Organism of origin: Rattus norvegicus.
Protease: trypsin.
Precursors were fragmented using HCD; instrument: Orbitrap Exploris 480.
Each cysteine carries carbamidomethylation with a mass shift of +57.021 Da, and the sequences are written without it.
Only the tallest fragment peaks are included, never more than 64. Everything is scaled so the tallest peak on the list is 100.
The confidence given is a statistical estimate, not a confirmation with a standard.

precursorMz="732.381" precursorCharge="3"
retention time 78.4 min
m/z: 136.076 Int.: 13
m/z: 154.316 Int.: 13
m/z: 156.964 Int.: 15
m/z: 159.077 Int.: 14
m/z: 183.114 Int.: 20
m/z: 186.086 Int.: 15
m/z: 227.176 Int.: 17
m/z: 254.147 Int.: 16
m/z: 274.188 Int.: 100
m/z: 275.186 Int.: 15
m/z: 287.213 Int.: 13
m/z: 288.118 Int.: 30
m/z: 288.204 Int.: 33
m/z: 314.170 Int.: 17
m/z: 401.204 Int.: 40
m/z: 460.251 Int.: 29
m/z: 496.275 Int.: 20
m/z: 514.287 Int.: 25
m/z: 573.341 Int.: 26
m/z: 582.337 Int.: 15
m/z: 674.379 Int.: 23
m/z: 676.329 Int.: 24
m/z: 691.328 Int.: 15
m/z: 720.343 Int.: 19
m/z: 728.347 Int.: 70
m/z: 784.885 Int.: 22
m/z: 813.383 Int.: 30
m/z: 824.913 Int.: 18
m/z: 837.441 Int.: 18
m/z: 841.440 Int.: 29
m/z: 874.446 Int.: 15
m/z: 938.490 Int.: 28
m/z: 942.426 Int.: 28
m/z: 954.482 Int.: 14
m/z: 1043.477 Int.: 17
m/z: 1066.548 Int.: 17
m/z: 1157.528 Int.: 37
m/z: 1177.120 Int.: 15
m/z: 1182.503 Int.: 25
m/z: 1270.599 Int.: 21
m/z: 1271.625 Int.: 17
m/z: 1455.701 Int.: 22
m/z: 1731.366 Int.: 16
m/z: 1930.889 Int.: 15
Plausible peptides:
* LSAELLLGQLNTEHTDADVR (99%)
Chemical formula: C93H155N27O34 | Calculated mass: 2194.1230 Da | Protein: TGF-beta activated kinase 1/MAP3K7 binding protein 1 (Tab1, A0A0U1RRU5) | Position in protein: 135-154 | Neutral mass: 2194.121 Da | Order not shown by the fragments: L1-E4, G8-Q9, T15-D16, A17-D18, V19-R20
Ion assignments: 274.19 -> y2 | 460.25 -> y4 | 676.33 -> y6 | 813.38 -> y7 | 942.43 -> y8 | 1043.48 -> y9 | 1157.53 -> y10 | 1270.60 -> y11 | 1455.70 -> y13 | 728.35 -> y13++ | 784.89 -> y14++ | 841.44 -> y15++ | 401.20 -> b4 | 514.29 -> b5 | 691.33 -> y12-NH3++ | 183.11 -> b2-H2O | 254.15 -> b3-H2O | 496.28 -> b5-H2O | 159.08 -> SA internal | 186.09 -> GQ internal | 227.18 -> LL internal | 288.12 -> SAE internal | 314.17 -> AEL internal